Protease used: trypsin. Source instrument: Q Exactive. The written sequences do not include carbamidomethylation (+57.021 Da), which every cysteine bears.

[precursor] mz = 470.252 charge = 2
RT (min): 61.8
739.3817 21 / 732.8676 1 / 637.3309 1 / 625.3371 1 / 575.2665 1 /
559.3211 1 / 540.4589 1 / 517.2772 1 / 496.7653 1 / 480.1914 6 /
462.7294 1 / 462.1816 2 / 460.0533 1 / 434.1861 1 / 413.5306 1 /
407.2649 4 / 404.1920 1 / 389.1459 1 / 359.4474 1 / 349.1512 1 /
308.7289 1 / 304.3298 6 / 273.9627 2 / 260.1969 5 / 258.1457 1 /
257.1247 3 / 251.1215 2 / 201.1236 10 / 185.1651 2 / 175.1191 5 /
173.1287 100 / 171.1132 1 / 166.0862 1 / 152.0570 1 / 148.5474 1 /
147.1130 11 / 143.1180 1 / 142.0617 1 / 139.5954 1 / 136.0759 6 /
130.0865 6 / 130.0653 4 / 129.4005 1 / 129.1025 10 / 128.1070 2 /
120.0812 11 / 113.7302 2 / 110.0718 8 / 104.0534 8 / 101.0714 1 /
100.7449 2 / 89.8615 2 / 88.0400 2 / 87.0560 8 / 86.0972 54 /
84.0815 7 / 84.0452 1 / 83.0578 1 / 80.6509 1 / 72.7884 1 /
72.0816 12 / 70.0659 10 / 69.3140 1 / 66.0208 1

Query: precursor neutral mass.
It comes to 938.489 Da, via (m/z − 1.00728) × 2.

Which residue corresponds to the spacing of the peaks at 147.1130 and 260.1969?
The residue matching the gap of 113.0839 is leucine or isoleucine (L/I), residue mass 113.0841.

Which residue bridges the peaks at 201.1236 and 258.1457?
Measured gap 57.0221 versus residue mass 57.0215: a match to glycine (G).

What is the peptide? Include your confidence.
SLGGSMFIK
Chance of being right: 99%
Could also be: nothing close

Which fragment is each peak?
a2 = 173.1287 | L/I immonium = 86.0972 | y7 = 739.3817 | y1 = 147.1130 | F immonium = 120.0812 | y1-H2O = 129.1025 | b2 = 201.1236 | M immonium = 104.0534 | K-NH3 immonium = 84.0815 | y1-NH3 = 130.0865 | y2 = 260.1969 | y3 = 407.2649 | LG internal = 171.1132 | LG-CO internal = 143.1180 | b3 = 258.1457 | y5 = 625.3371

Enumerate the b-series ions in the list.
b2 and b3.

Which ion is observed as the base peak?
That peak, m/z 173.1287, is a2: the first 2 residues (SL), charge 1+, minus CO.

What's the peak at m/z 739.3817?
The signal at m/z 739.3817 corresponds to y7, namely the last 7 residues (GGSMFIK), charge 1+.